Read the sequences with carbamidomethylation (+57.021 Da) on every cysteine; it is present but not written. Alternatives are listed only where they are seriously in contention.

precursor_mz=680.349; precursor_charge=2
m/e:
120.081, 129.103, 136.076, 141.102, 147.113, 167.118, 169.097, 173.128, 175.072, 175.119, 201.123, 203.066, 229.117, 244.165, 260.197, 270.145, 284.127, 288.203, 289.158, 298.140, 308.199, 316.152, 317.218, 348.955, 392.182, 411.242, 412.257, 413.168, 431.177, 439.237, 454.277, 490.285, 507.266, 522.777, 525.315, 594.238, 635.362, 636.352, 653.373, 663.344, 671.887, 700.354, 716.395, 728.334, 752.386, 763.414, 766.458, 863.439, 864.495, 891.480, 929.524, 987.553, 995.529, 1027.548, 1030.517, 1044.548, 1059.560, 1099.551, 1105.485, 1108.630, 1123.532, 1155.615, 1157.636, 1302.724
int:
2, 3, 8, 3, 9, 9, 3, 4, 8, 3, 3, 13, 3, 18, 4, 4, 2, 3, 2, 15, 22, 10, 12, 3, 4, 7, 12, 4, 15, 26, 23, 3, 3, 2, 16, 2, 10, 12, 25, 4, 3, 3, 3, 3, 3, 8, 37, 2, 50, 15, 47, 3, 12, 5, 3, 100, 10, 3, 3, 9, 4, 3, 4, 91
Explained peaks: 147.113 y1 +K, 260.197 y2 +L, 317.218 y3 +G, 454.277 y4 +H, 525.315 y5 +A, 653.373 y6 +Q, 766.458 y7 +L, 929.524 y8 +Y, 1044.548 y9 +D, 522.777 y9(2+), 1157.636 y10 +I, 203.066 b2 +DS, 316.152 b3 +I, 431.177 b4 +D, 594.238 b5 +Y, 129.103 y1-H2O, 636.352 y6-NH3, 298.140 b3-H2O, 413.168 b4-H2O, 175.072 a2, 173.128 int. SI-CO, 201.123 int. SI, 229.117 int. ID, 392.182 int. IDY, 136.076 immonium Y
Best hit: DSIDYLQAHGLK, probability 99%
Theoretical neutral mass: 1358.6830 Da
Matched intensity: 51%
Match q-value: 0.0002
Neutral mass: 1358.683 Da
Order taken from the database: D1-S2

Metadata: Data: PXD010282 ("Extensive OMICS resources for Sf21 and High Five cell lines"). Species in the dataset: Spodoptera frugiperda and Trichoplusia ni. Recorded for this sample: strain: High Five; material: cells; extract: tryptic peptides, high pH reversed-phase prefractionated; method: MaxQuant Andromeda peak list, HCD FTMS. The peptides come from proteins digested with trypsin. Fragment peaks have been charge-reduced to 1+ wherever their charge could be determined.